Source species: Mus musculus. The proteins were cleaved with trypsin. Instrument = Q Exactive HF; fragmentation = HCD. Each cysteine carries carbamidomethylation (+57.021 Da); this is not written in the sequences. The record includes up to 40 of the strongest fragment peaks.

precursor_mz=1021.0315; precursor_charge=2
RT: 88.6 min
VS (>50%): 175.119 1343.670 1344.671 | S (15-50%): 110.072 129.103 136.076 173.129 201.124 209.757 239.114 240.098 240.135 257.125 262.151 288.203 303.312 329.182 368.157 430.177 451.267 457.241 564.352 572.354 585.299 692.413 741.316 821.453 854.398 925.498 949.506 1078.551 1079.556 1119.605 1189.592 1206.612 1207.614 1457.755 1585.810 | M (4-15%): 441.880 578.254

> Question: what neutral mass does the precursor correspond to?
Using (m/z − 1.00728) × 2, the mass is 2040.048 Da.

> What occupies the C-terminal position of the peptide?
R, that is, arginine.

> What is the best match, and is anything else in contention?
- SLQQQLHQEQEQLYLR (high, 99%)

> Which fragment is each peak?
y1	175.119
y2	288.203
y3	451.267
y4	564.352
y5	692.413
y6	821.453
y7	949.506
y8	1078.551
y9	1206.612
y10	1343.670
b2	201.124
b3	329.182
b4	457.241
b5	585.299
y9-NH3	1189.592
a2	173.129
internal QQ	257.125
H immonium	110.072
Y immonium	136.076
y9 isotope	1207.614
y10 isotope	1344.671

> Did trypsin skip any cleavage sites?
No site was missed.

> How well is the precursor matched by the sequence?
Calculated m/z: 1021.0267; error: +4.7 ppm.

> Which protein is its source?
CDP-diacylglycerol--glycerol-3-phosphate 3-phosphatidyltransferase, mitochondrial (Pgs1, Q8BHF7), residues 507 to 522.

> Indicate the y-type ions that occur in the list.
y1, y2, y3, y4, y5, y6, y7, y8, y9 and y10.